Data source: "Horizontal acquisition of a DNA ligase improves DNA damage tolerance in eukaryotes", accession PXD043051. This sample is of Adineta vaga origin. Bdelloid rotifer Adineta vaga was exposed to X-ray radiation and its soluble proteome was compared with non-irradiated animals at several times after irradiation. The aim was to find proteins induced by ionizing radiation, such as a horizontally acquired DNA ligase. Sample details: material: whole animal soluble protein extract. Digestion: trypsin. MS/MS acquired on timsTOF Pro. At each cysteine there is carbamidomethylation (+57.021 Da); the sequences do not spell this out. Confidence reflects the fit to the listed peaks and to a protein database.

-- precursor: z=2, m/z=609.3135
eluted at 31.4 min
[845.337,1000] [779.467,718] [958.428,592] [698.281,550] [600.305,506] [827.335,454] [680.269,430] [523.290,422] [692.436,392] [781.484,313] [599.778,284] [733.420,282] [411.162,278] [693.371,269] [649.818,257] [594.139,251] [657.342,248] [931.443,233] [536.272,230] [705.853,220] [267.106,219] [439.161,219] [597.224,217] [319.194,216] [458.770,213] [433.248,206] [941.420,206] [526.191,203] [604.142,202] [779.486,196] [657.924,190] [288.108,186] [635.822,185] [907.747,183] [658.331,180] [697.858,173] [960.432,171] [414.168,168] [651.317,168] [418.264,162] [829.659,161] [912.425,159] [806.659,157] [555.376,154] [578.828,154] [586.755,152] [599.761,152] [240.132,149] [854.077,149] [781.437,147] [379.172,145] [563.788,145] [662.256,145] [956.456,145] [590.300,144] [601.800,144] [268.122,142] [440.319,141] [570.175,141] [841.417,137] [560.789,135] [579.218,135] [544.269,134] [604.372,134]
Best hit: GDEHSATFLIK (confidence 0.99)
PTMs: none; Monoisotopic mass: 1216.6088 Da; Share of listed intensity explained: 45%; Backbone bonds with an ion: 8 of 10; Precursor neutral mass: 1216.612 Da
Explained peaks: 692.436 (y6); 779.467 (y7 +S); 458.770 (y8 2+ +H); 523.290 (y9 2+ +E); 439.161 (b4); 526.191 (b5 +S); 597.224 (b6 +A); 698.281 (b7 +T); 845.337 (b8 +F); 958.428 (b9 +L); 604.372 (y5-NH3); 579.218 (b6-H2O); 680.269 (b7-H2O); 827.335 (b8-H2O); 414.168 (b8-H2O 2+); 411.162 (a4); 600.305 (precursor-H2O 2+); 433.248 (int(ATFL))